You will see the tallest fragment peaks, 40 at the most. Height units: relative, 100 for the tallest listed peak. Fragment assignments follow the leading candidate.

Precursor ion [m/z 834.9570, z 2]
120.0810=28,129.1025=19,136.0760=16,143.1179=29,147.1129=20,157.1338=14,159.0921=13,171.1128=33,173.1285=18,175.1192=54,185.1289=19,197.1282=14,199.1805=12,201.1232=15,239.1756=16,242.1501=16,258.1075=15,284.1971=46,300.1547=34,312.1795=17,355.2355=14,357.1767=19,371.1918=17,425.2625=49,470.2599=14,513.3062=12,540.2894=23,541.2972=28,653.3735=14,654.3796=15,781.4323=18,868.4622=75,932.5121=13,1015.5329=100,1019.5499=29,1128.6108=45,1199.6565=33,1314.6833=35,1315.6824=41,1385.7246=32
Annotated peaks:
y_1	175.1192
y_2	312.1795
y_3	425.2625
y_4	540.2894
y_5	653.3735
y_6	781.4323
y_7	868.4622
y_8	1015.5329
y_9	1128.6108
y_10	1199.6565
y_11	1314.6833
y_12	1385.7246
b_2	171.1128
b_3	284.1971
b_4	355.2355
b_5	470.2599
b_6	541.2972
b_7	654.3796
a_2	143.1179
a_6	513.3062
LA-CO internal	157.1338
LA internal	185.1289
QI internal	242.1501
ADA internal	258.1075
LAD internal	300.1547
QID internal	357.1767
LADA internal	371.1918
imm. F	120.0810
y_11 13C	1315.6824
Putative IDs:
  GLLADALFSQIDLHR (99%)
Modified residues: none
Calculated mass: 1667.8995 Da
Mass error: -0.0 ppm
Precursor neutral mass: 1667.899 Da
Order taken from the database: G1-L2

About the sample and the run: Digestion enzyme: trypsin. The instrument was Q Exactive.